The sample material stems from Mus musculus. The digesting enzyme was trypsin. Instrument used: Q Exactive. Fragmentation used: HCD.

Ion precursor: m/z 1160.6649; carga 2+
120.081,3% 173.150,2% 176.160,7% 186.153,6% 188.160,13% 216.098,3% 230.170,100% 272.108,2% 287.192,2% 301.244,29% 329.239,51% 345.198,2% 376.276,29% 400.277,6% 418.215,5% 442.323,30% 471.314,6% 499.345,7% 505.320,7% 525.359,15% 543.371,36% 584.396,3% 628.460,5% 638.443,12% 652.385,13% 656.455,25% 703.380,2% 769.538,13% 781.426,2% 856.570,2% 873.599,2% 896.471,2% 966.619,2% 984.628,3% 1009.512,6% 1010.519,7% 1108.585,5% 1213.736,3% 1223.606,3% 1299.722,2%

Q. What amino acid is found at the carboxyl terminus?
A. K = lysine.

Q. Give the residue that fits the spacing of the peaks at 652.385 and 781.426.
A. The step is 129.041; glutamate (E) has residue mass 129.043 and matches it.

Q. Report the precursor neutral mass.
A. 2319.315 Da. Working: subtract the proton mass 1.00728 from the m/z, then multiply by 2.

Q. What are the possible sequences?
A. [TMT6plex]-VLTLLSQIDVNNEFEK[TMT6plex] [99%]

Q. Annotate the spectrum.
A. 376.276 (y1 +K[TMT6plex]) | 505.320 (y2 +E) | 652.385 (y3 +F) | 781.426 (y4 +E) | 1009.512 (y6 +NN) | 1108.585 (y7 +V) | 1223.606 (y8 +D) | 329.239 (b1 +[TMT6plex]-V) | 442.323 (b2 +L) | 543.371 (b3 +T) | 656.455 (b4 +L) | 769.538 (b5 +L) | 856.570 (b6 +S) | 984.628 (b7 +Q) | 525.359 (b3-H2O) | 638.443 (b4-H2O) | 966.619 (b7-H2O) | 301.244 (a1) | 628.460 (a4) | 216.098 (int. SQ) | 120.081 (Imm-F) | 230.170 (whole tag) | 1010.519 (y6 iso1)

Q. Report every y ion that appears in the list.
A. y1, y2, y3, y4, y6, y7 and y8.